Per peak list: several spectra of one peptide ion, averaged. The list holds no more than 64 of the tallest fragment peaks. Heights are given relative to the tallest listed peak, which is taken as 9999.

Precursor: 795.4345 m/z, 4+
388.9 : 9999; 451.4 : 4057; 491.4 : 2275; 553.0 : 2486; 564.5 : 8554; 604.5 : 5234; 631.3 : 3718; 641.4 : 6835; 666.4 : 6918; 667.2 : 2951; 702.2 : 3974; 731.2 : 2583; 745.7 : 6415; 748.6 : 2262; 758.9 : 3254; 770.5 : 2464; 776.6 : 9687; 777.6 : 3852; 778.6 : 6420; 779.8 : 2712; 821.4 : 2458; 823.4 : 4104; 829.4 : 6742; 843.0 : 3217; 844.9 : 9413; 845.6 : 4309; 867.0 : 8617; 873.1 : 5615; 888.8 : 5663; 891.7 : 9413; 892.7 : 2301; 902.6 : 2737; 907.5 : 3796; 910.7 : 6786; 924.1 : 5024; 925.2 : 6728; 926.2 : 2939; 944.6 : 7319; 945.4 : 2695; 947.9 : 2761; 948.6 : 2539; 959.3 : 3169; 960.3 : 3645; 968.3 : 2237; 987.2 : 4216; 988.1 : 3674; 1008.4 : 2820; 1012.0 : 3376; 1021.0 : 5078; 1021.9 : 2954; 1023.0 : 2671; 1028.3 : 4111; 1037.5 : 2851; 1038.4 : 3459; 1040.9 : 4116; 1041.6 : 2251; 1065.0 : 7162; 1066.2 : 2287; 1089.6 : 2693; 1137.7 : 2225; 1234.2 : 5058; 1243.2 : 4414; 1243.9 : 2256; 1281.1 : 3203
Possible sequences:
* [+304.2054]-GWGTSVIVGVAASGQ[+0.9840]EISTRPFQLVTGR [0.50]
* [+304.2054]-GWGTSVIVGVAASGQEISTRPFQ[+0.9840]LVTGR [0.40]
These differ only in where the modification sits.
Protein: Alcohol dehydrogenase class-3 (ADH2, Q96533)
Residues: 288-315
Fragment matches for the first candidate: 888.8: y16^2 | 845.6: y15^2 | 960.3: y18^2 | 1038.4: y20^2 | 553.0: b8^2

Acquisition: Sample from Arabidopsis thaliana. For these spectra the fragmentation method was CID. Fragment masses are of low resolution, good to about 0.5 m/z.